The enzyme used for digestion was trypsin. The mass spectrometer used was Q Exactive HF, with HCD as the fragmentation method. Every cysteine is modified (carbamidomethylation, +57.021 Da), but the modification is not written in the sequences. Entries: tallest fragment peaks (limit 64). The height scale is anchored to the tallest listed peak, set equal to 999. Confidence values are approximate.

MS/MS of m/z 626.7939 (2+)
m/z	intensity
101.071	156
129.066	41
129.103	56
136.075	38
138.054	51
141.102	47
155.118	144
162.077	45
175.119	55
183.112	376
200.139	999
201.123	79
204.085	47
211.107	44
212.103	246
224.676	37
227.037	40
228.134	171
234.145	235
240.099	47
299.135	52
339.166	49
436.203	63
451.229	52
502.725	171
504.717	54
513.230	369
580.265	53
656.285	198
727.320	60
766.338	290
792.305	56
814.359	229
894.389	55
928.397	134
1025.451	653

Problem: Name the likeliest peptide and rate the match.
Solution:
  NLPNSAGYSDSK | 99%

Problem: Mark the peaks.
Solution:
101.071  AG-CO internal
129.066  AG internal
129.103  y1-H2O
136.075  Y immonium
200.139  a2
211.107  b2-NH3
212.103  PN internal
228.134  b2
234.145  y2
299.135  PNS internal
436.203  y4
504.717  y10-NH3²⁺
513.230  y10²⁺
580.265  b6-NH3
656.285  y6
727.320  y7
814.359  y8
928.397  y9
1025.451  y10

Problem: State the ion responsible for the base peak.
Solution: The signal at m/z 200.139 is annotated a2: the first 2 residues (NL), charge 1+, minus CO.

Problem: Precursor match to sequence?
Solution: The computed m/z is 626.7938; the error is therefore +0.1 ppm.